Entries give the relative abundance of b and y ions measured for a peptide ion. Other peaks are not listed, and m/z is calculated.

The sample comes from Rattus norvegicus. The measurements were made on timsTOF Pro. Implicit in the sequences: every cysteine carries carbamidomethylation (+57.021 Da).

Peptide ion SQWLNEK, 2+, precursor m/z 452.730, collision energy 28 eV
216.098   30% "b_2"
276.155   17% "y_2"
390.198   29% "y_3"
402.177   18% "b_3"
503.282   60% "y_4"
515.261   29% "b_4"
689.362   100% "y_5"
817.420   20% "y_6"

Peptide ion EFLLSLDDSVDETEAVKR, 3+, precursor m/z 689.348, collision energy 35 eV
277.118   94% "b_2"
474.243   83% "y_8++"
523.777   59% "y_9++"
590.318   30% "b_5"
703.403   22% "b_6"
703.410   37% "y_6"
738.862   55% "y_13++"
782.378   78% "y_14++"
832.452   100% "y_7"
838.921   45% "y_15++"
895.463   53% "y_16++"
947.479   39% "y_8"
1046.548   50% "y_9"
1133.580   61% "y_10"

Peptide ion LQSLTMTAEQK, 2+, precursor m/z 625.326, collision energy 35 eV
329.182   60% "b_3"
475.251   68% "y_4"
576.299   57% "y_5"
808.387   100% "y_7"
921.471   49% "y_8"
975.482   61% "b_9"
1008.503   72% "y_9"
1103.540   46% "b_10"

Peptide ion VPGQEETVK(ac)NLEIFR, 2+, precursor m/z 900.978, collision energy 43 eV
322.187   50% "y_2"
382.208   43% "b_4"
435.271   84% "y_3"
511.251   26% "b_5"
564.314   28% "y_4"
640.294   58% "b_6"
677.398   21% "y_5"
741.341   35% "b_7"
791.441   27% "y_6"
840.410   29% "b_8"
961.547   46% "y_7"
1010.515   66% "b_9"
1060.615   100% "y_8"
1124.558   41% "b_10"
1161.663   40% "y_9"
1290.705   32% "y_10"
1366.685   34% "b_12"
1547.806   8% "y_12"

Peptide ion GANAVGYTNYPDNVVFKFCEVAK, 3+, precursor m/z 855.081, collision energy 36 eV
314.146   10% "b_4"
413.214   26% "b_5"
470.236   25% "b_6"
606.292   22% "y_5"
633.299   17% "b_7"
734.347   11% "b_8"
753.360   29% "y_6"
776.895   50% "y_13++"
848.390   32% "b_9"
881.455   28% "y_7"
915.448   30% "y_15++"
965.972   37% "y_16++"
979.476   38% "b_18++"
1028.523   25% "y_8"
1047.504   24% "y_17++"
1076.014   100% "y_18++"
1125.549   22% "y_19++"
1161.067   34% "y_20++"
1552.783   17% "y_13"

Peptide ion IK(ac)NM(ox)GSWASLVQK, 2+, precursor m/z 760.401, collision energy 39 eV
275.171   61% "y_2"
284.197   97% "b_2"
374.240   81% "y_3"
398.240   74% "b_3"
487.324   60% "y_4"
545.275   94% "b_4"
574.356   99% "y_5"
602.297   53% "b_5"
645.393   96% "y_6"
689.329   100% "b_6"
831.472   42% "y_7"
918.504   74% "y_8"
946.445   30% "b_8"
975.526   47% "y_9"
1033.477   29% "b_9"
1122.561   45% "y_10"
1236.604   45% "y_11"
1245.630   32% "b_11"
1406.710   26% "y_12"

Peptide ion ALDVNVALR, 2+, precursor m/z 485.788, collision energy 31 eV
288.203   56% "y_2"
300.155   29% "b_3"
359.240   59% "y_3"
458.309   55% "y_4"
572.352   100% "y_5"
671.420   41% "y_6"
786.447   80% "y_7"
899.531   17% "y_8"